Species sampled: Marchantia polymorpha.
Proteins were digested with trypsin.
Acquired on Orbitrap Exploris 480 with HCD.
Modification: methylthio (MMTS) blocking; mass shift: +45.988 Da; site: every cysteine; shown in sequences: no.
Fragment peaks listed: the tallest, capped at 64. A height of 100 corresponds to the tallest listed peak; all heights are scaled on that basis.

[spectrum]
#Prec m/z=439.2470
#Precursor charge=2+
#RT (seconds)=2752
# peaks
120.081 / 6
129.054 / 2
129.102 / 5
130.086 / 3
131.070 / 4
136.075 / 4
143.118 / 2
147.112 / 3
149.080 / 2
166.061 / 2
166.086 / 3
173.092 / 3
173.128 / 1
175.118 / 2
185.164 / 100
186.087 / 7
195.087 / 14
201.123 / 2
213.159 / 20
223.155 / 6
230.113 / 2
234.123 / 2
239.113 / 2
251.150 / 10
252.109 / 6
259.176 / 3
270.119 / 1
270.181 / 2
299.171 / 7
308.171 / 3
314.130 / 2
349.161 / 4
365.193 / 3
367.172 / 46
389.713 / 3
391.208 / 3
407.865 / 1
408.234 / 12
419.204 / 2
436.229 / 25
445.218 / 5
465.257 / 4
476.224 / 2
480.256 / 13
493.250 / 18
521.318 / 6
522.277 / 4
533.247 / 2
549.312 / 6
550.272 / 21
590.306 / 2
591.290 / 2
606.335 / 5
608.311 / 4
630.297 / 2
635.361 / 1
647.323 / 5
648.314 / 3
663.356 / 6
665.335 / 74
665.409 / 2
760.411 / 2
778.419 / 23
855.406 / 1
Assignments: 173.09 = y2 +GP; 230.11 = y3 +G; 367.17 = y4 +H; 480.26 = y5 +L; 608.31 = y6 +Q; 665.34 = y7 +G; 778.42 = y8 +L; 389.71 = y8++; 213.16 = b2 +VL; 270.18 = b3 +G; 349.16 = y4-H2O; 591.29 = y6-NH3; 648.31 = y7-NH3; 185.16 = a2; 186.09 = internal-GQ; 195.09 = internal-HG; 223.16 = internal-LH-CO; 251.15 = internal-LH; 252.11 = internal-HGG; 299.17 = internal-LGQ; 308.17 = internal-LHG; 365.19 = internal-LHGG; 436.23 = internal-GQLH
Candidate: VLGQLHGGP [99%]
Modifications: none
Chemical formula: C39H64N12O11
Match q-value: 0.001
Precursor neutral mass: 876.479 Da
Residues the ladder does not order: G8-P9